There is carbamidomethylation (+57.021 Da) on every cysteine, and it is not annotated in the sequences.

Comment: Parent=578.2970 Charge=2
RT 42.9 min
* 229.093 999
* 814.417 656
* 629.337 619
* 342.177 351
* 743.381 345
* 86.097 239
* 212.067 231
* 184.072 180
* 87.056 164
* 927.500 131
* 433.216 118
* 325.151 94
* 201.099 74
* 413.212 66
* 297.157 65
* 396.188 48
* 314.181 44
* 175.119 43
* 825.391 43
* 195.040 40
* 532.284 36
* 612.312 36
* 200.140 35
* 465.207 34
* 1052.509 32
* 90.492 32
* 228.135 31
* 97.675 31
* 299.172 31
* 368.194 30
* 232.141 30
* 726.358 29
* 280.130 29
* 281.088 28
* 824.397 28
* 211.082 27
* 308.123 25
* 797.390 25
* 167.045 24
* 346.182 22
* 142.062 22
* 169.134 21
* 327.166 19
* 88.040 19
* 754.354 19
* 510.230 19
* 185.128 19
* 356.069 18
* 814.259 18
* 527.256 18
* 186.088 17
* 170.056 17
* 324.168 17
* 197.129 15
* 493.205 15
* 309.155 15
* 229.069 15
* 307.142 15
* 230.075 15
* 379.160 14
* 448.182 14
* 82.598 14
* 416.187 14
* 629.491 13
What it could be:
1) NNIANPVSNGR, firm, 99%
PTMs: none
Calculated monoisotopic mass: 1154.5792 Da
Precursor error: +0.2 ppm
Bonds covered: 9 of 10
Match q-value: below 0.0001
Source protein: Uncharacterized protein (LtaPh_3032500, A0A640KPI4)
Organism: Leishmania tarentolae
Order not shown by the fragments: none
Peak assignments: imm L/I at 86.097, a1 at 87.056, internal PV-CO at 169.134, y1 at 175.119, internal IA at 185.128, internal AN at 186.088, internal PV at 197.129, internal NI-CO at 200.140, a2 at 201.099, b2-H2O at 211.082, b2-NH3 at 212.067, internal NI at 228.135, b2 at 229.093, y2 at 232.141, internal NIA at 299.172, a3 at 314.181, b3-H2O at 324.168, b3-NH3 at 325.151, b3 at 342.177, y3 at 346.182, b4-NH3 at 396.188, b4 at 413.212, y4-NH3 at 416.187, y4 at 433.216, b5-NH3 at 510.230, b5 at 527.256, y5 at 532.284, y6-NH3 at 612.312, y6 at 629.337, y7-NH3 at 726.358, y7 at 743.381, y8-NH3 at 797.390, y8 at 814.417, y9 at 927.500

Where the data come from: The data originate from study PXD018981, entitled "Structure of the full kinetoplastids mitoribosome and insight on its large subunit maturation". Species in the dataset: Leishmania tarentolae and Trypanosoma cruzi cruzi. For digestion, trypsin was used. The fragmentation method was HCD, and the measurements were made on Q Exactive.